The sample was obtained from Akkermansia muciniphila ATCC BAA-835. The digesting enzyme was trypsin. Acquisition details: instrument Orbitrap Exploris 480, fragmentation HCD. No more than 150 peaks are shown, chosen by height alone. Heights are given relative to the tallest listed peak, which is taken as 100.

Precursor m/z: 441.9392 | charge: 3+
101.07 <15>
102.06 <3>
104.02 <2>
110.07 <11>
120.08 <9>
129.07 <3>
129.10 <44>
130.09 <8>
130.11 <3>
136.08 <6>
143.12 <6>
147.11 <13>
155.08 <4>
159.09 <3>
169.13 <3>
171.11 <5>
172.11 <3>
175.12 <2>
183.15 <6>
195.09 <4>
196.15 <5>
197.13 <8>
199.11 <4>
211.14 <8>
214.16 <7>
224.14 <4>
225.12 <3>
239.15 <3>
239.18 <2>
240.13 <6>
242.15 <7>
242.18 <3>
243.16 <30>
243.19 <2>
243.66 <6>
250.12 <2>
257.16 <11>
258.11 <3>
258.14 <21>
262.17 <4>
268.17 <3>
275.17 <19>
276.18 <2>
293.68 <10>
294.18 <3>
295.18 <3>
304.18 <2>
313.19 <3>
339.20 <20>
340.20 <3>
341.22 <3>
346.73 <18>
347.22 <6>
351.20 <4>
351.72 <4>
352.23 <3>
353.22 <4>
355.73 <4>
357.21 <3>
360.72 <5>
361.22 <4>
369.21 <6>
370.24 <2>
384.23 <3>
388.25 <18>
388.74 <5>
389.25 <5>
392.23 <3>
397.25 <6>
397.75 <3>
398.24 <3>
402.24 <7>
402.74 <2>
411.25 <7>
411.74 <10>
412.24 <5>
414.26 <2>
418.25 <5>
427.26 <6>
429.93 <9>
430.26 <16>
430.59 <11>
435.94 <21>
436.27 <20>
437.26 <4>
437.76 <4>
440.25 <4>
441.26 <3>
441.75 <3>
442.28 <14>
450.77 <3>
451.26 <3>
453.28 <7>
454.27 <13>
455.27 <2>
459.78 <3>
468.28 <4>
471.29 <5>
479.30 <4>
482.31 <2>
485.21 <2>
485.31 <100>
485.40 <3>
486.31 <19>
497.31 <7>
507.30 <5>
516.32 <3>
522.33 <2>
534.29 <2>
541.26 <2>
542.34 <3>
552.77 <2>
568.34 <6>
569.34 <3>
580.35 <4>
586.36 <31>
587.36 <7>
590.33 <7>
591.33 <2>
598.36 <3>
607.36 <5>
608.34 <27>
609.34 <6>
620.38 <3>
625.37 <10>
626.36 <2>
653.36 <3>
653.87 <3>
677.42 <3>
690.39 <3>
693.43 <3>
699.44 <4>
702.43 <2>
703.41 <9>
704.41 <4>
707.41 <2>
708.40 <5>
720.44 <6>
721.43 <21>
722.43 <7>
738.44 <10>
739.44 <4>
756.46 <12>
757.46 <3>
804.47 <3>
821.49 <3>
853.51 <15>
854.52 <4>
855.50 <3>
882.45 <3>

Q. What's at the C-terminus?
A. Lysine, symbol K.

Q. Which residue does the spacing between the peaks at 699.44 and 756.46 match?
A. Peak-to-peak difference 57.02; matches glycine (G), residue mass 57.02.

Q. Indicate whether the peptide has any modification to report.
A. No, none.

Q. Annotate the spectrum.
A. y1+ at 147.11, y2+ at 275.17, y3+ at 388.25, y4+ at 485.31, y4++ at 243.16, y5+ at 586.36, y5++ at 293.68, y6+ at 699.44, y7+ at 756.46, y8+ at 853.51, y8++ at 427.26, b2+ at 242.15, b3+ at 370.24, b4+ at 471.29, b5+ at 568.34, b6+ at 625.37, b6++ at 313.19, b7+ at 738.44, y1-H2O+ at 129.10, y1-NH3+ at 130.09, y2-H2O+ at 257.16, y2-NH3+ at 258.14, y4-NH3+ at 468.28, y6-H2O++ at 341.22, y8-H2O++ at 418.25, b2-H2O+ at 224.14, b2-NH3+ at 225.12, b3-H2O+ at 352.23, b3-NH3+ at 353.22, b4-H2O+ at 453.28, b4-NH3+ at 454.27, b6-H2O+ at 607.36, b6-NH3+ at 608.34, b6-H2O++ at 304.18, b7-H2O+ at 720.44, b7-NH3+ at 721.43, b7-H2O++ at 360.72, b8-H2O+ at 821.49, b8-H2O++ at 411.25, b8-NH3++ at 411.74, b9-H2O++ at 459.78, b10-H2O++ at 516.32, b11-H2O++ at 580.35, a1+ at 101.07, a2+ at 214.16, prec-H2O+++ at 435.94, int. GL-CO at 143.12, int. PG at 155.08, int. GL at 171.11, int. PL-CO at 183.15, int. TP at 199.11, int. PL at 211.14, int. LK at 242.18, int. PGL at 268.17, int. PLQ at 339.20, int. TPGL at 369.21, int. KTPG at 384.23, int. TPLQ at 440.25, y1-H2O+ isotope at 130.11, y4++ isotope at 243.66, y2+ isotope at 276.18, y5++ isotope at 294.18, int. PLQ isotope at 340.20, b7-H2O++ isotope at 361.22, prec-H2O+++ isotope at 436.27, y4+ isotope at 486.31, y5+ isotope at 587.36, b6-NH3+ isotope at 609.34, b7-NH3+ isotope at 722.43, y7+ isotope at 757.46, y8+ isotope at 854.52

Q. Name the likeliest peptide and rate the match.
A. QLKTPGLTPLQK, probability 0.99

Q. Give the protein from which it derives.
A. Glycosyl hydrolase family 98 putative carbohydrate-binding module domain-containing protein (Amuc_0026, B2UL84), residues 236 to 247.

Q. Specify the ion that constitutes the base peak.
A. The ion at m/z 485.31 is y4+, corresponding to the last 4 residues (PLQK), charge 1+.